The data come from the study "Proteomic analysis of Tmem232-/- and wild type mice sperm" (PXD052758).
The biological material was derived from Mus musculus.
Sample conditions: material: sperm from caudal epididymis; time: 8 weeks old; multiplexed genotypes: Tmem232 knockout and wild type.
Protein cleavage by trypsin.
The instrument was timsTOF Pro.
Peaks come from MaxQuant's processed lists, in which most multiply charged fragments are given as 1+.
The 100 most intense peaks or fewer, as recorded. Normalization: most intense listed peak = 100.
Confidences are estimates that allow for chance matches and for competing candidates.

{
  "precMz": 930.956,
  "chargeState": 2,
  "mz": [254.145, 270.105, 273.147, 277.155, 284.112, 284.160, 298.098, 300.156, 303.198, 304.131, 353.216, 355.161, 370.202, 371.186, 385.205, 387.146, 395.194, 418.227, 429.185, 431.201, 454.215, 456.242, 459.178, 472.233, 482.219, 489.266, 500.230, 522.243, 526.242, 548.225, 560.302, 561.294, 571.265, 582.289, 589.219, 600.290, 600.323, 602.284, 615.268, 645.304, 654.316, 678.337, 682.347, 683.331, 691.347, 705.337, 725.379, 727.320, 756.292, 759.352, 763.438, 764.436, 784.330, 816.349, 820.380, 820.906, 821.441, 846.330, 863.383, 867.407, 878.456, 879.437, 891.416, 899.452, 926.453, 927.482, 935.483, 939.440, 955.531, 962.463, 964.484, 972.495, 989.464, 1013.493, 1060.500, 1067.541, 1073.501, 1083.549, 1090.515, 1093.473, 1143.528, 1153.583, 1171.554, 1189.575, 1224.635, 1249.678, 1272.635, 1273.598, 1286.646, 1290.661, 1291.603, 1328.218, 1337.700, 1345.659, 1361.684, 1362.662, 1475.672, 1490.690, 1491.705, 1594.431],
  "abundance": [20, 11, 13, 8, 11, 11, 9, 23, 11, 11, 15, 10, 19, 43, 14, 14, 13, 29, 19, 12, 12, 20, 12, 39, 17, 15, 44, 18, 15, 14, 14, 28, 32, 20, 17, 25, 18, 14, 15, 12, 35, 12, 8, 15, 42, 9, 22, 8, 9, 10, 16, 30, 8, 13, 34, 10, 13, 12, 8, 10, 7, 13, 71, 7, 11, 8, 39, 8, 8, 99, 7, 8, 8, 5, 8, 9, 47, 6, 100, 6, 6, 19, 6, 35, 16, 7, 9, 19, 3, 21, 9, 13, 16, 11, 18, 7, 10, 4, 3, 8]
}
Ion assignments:
* 303.20 = y3 +GVK
* 418.23 = y4 +D
* 489.27 = y5 +A
* 560.30 = y6 +A
* 691.35 = y7 +M
* 820.38 = y8 +E
* 891.42 = y9 +A
* 962.46 = y10 +A
* 1090.52 = y11 +Q
* 1189.58 = y12 +V
* 1290.66 = y13 +T
* 1361.68 = y14 +A
* 1490.69 = y15 +E
* 300.16 = b3 +DAL
* 371.19 = b4 +A
* 500.23 = b5 +E
* 571.27 = b6 +A
* 899.45 = b9 +TVQ
* 472.23 = y5-NH3
* 1073.50 = y11-NH3
* 1171.55 = y12-H2O
* 1272.64 = y13-H2O
* 1273.60 = y13-NH3
* 482.22 = b5-H2O
* 654.32 = b7-H2O
* 385.21 = int ALAE
* 1491.71 = y15 M+1
Candidate: DALAEATVQAAEMAADGVK - 0.99
Formula: C77H129N21O30S
Monoisotopic mass: 1859.8935 Da
Explained intensity: 47%
Cleavages seen: 14 of 18
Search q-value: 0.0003
Precursor neutral mass: 1859.897 Da
Residues whose order the peaks leave open: D1-L3, G17-K19